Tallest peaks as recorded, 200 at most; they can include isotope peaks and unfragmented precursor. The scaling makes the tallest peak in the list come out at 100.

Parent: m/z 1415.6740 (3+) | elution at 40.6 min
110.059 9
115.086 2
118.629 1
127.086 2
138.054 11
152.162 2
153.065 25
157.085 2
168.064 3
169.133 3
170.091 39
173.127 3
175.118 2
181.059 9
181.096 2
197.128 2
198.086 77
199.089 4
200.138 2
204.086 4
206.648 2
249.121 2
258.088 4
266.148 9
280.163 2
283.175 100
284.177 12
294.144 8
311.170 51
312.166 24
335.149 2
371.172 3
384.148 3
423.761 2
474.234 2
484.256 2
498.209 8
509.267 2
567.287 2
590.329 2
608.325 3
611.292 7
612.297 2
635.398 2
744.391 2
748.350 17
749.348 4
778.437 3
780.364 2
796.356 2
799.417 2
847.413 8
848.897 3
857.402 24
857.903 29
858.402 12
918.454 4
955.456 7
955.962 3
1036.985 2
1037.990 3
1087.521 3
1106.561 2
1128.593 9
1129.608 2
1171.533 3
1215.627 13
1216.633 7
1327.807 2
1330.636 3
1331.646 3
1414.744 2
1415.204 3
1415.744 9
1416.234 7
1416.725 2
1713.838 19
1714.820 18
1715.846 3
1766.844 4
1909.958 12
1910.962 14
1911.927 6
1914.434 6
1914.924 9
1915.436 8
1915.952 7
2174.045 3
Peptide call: (carb)-M(ox)NIPTVGIVDTNC(cam)NPC(cam)LITYPVPGNDDSPLAVHLYC(cam)R, fairly high, 90%
Theoretical neutral mass: 4243.9799 Da
Precursor error: +4.8 ppm
Bonds covered: 16 of 36
Taxon: Homo sapiens
Neutral mass: 4244.000 Da
Peak assignments:
mz,ion
175.118,y1+
335.149,y2+
498.209,y3+
611.292,y4+
748.350,y5+
847.413,y6+
918.454,y7+
1128.593,y9+
1215.627,y10+
608.325,y10++
1330.636,y11+
780.364,y13++
857.402,y15++
1909.958,y17+
955.456,y17++
1036.985,y18++
2174.045,y19+
1087.521,y19++
1914.434,y34++
848.897,y15-NH3++
371.172,int(PC(cam)L)
384.148,int(PGND)
484.256,int(PC(cam)LI)
612.297,y4+ isotope
749.348,y5+ isotope
857.903,y15++ isotope
858.402,y15++ 2nd isotope
955.962,y17++ isotope
1216.633,y10+ isotope
1331.646,y11+ isotope
1910.962,y17+ isotope
1914.924,y34++ isotope
1915.436,y34++ 2nd isotope
1915.952,y34++ 3rd isotope

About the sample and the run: Organism of origin: Homo sapiens. Sample conditions: material: primary proximal tubular epithelial cells; method: SILAC spike-in (heavy reference), Q Exactive. Fragmentation was done with HCD.